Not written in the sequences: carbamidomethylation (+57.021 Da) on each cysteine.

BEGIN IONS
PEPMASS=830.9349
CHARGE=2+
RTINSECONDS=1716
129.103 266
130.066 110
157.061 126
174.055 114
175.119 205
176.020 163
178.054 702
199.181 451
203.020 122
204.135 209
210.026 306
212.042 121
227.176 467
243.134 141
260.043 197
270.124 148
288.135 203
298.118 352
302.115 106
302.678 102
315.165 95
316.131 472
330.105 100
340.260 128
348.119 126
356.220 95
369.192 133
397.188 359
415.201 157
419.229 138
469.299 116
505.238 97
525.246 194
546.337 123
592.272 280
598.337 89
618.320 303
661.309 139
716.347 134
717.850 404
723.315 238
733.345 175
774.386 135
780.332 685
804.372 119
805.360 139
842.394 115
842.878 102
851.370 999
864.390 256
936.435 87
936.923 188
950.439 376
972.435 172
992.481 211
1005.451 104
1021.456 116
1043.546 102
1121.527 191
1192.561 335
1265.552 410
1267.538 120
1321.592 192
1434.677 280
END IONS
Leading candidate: IILEAEKMDGAASQGK - 0.99
Formula: C70H121N19O25S
Theoretical neutral mass: 1659.8502 Da
Mass error: +3.1 ppm
Share of listed intensity explained: 33%
Bonds covered: 11 of 15
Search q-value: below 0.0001
Measured neutral mass: 1659.855 Da
Annotated peaks: 129.10 is y1-H2O, 199.18 is a2, 204.14 is y2, 227.18 is b2, 315.17 is y3-NH3, 340.26 is b3, 356.22 is int ILE, 419.23 is y4, 469.30 is b4, 618.32 is y7, 661.31 is y13++, 717.85 is y14++, 733.35 is y8, 774.39 is y15++, 864.39 is y9, 992.48 is y10, 1043.55 is b9, 1121.53 is y11, 1192.56 is y12, 1321.59 is y13, 1434.68 is y14

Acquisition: The sample was prepared from Homo sapiens. Conditions of this sample: material: conditioned medium; extract: GFP-trap immunoprecipitation after DTBP cross-linking. Protein digestion was performed with trypsin. Acquisition: HCD on Q Exactive HF.